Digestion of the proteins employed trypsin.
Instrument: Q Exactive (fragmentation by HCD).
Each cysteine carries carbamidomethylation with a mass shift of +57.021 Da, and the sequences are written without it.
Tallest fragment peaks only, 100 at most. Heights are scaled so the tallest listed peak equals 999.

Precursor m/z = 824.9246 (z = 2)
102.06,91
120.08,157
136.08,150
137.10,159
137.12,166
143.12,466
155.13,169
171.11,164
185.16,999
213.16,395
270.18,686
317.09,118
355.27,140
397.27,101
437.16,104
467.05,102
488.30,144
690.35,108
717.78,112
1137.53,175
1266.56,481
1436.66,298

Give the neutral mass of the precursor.
That works out to 1647.835 Da: (m/z − 1.00728) × 2.

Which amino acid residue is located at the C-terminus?
K = lysine.

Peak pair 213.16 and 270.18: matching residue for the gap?
Difference 57.02, in line with glycine (G) (residue mass 57.02).

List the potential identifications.
VIGIECSSISDYAVK(+8.01)
Est. probability: 99%
Runners-up: nothing close

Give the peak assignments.
immonium E 102.06, immonium Y 136.08, y1-H2O+ 137.12, internal IG-CO 143.12, y1+ 155.13, internal IG 171.11, a2+ 185.16, b2+ 213.16, b3+ 270.18, y4+ 488.30, y6+ 690.35, y10+ 1137.53, y11+ 1266.56, y13+ 1436.66

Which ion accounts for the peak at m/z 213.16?
Assignment for m/z 213.16: b2+, i.e. the first 2 residues (VI), charge 1+.